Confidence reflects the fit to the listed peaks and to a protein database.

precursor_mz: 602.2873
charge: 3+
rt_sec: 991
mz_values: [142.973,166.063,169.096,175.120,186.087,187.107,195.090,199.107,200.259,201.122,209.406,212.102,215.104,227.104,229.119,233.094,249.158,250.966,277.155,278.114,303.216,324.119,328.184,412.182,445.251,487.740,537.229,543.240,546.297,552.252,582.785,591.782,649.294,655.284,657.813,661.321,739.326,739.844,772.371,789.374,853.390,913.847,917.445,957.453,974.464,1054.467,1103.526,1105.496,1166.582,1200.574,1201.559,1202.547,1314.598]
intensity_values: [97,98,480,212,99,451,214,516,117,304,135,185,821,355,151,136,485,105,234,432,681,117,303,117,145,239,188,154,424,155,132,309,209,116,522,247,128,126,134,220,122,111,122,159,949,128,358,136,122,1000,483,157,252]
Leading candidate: VDLYNPEGQQDQDRK
P(correct): 99%
Lower-ranked matches: none
Calculated mass: 1803.8388 Da
Precursor mass error: +0.7 ppm
Matched intensity: 74%
Species: Homo sapiens
Order taken from the database: Q12-D13, R14-K15
Peak annotations: 186.087 internal-GQ, 187.107 a2, 199.107 internal-PE-CO, 201.122 internal-DL-CO, 212.102 internal-NP, 215.104 b2, 227.104 internal-PE, 229.119 internal-DL, 249.158 internal-LY-CO, 277.155 internal-LY, 278.114 internal-YN, 303.216 y2, 328.184 b3, 412.182 internal-PEGQ, 487.740 y8^2, 546.297 y4, 552.252 y9^2, 591.782 y10-H2O^2, 649.294 y11-NH3^2, 657.813 y11^2, 661.321 y5, 739.326 y12^2, 772.371 y6-NH3, 789.374 y6, 853.390 y14^2, 917.445 y7, 957.453 y8-NH3, 974.464 y8, 1103.526 y9, 1200.574 y10, 1314.598 y11

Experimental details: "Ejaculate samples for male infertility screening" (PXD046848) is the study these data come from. This sample is of Homo sapiens origin. Conditions of this sample: material: spermatozoa; clinical group: healthy normozoospermic fertile. Proteins were subjected to digestion with trypsin. Instrument | Q Exactive HF.